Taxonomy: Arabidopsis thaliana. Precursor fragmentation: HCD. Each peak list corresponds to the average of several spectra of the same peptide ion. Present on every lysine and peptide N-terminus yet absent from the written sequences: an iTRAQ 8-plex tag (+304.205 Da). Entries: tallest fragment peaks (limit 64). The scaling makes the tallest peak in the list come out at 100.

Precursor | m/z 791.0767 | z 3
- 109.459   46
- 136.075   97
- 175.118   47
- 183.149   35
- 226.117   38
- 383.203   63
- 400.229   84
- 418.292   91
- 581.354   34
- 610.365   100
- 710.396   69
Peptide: IYELM(+15.99)DAVDDYIPIPQR 90%
Modifications: oxidation on M5
Monoisotopic mass: 2370.2084 Da
Matched intensity: 88%
Bonds covered: 6 of 16
Organism: Arabidopsis thaliana
Peak annotations:
136.08,imm Y
175.12,y1
226.12,PQ internal
383.20,y3-NH3
400.23,y3
418.29,b1
581.35,b2
610.37,y5
710.40,b3